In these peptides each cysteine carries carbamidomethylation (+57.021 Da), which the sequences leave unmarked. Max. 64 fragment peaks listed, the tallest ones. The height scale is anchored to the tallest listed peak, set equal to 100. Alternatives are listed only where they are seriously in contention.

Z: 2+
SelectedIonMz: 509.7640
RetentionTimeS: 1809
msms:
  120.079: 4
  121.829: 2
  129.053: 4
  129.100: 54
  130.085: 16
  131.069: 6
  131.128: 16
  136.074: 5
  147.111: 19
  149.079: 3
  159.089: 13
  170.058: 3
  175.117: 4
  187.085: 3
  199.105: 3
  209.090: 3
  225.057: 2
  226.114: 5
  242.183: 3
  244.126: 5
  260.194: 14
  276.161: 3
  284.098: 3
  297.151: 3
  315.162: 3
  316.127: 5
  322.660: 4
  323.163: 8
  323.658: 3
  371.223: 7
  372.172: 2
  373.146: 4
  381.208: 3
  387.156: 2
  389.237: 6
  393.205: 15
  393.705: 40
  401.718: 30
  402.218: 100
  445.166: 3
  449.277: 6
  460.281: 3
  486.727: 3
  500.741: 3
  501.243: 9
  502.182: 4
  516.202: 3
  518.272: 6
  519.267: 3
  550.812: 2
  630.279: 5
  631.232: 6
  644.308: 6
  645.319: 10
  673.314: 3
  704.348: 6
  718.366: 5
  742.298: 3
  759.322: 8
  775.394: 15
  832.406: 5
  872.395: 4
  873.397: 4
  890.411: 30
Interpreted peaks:
147.111 → y1 +K
260.194 → y2 +L
389.237 → y3 +E
518.272 → y4 +E
704.348 → y5 +W
775.394 → y6 +A
890.411 → y7 +D
244.126 → b2 +KD
315.162 → b3 +A
501.243 → b4 +W
630.279 → b5 +E
759.322 → b6 +E
872.395 → b7 +L
129.100 → y1-H2O
130.085 → y1-NH3
242.183 → y2-H2O
371.223 → y3-H2O
873.397 → y7-NH3
226.114 → b2-H2O
297.151 → b3-H2O
742.298 → b6-NH3
372.172 → internal EEL
373.146 → internal DAW
445.166 → internal WEE
516.202 → internal AWEE
159.089 → imm(W)
Sequences that fit:
#1 KDAWEELK, probability 99%
Mods: none
Elemental formula: C46H71N11O15
Measured neutral mass: 1017.513 Da
Stretches of unproven order: none

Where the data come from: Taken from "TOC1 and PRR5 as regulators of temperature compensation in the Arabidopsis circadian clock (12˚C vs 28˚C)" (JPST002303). The biological material was derived from Arabidopsis thaliana. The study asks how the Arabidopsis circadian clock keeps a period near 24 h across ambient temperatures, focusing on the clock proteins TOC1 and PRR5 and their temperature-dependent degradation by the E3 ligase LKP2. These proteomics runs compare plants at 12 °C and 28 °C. Peptides were produced with trypsin as the protease. How were the spectra acquired? On Orbitrap Exploris 480, using HCD.